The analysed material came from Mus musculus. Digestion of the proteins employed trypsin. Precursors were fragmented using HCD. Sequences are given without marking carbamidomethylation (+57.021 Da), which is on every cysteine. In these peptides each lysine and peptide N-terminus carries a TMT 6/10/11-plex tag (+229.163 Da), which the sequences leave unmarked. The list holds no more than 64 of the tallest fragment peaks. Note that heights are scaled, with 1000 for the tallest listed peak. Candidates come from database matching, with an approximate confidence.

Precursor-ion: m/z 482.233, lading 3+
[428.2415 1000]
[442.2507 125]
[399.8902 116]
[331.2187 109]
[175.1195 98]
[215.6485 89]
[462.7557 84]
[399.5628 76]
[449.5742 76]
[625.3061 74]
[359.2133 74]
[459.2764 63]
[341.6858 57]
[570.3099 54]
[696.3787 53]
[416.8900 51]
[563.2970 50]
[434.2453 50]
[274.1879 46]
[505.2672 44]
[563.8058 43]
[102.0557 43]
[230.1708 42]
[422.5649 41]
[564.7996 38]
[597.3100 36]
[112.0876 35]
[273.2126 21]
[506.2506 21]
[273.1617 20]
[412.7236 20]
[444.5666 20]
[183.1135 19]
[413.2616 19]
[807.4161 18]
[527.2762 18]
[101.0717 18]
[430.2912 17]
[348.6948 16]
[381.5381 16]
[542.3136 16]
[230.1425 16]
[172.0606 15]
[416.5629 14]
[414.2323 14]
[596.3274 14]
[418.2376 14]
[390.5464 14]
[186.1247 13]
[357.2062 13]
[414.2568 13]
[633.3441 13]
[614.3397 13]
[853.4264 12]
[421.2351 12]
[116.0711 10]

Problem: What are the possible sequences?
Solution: EM[Oxidation]QVS[Phospho]DRVR [0.99]

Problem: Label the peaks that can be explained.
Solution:
175.1195  y1+
274.1879  y2+
430.2912  y3+
215.6485  y3++
273.1617  y4++
359.2133  b1+
506.2506  b2+
413.2616  y3-NH3+
614.3397  y5-H3PO4+
357.2062  y6-H3PO4++
421.2351  y7-H3PO4++
442.2507  b2-CH4SO+
570.3099  b3-CH4SO+
331.2187  a1+
449.5742  p-H3PO4+++
101.0717  imm Q
102.0557  imm E
112.0876  imm R-NH3
230.1708  intact tag

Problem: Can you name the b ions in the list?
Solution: b1 and b2.

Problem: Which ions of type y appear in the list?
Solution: y1, y2, y3 and y4.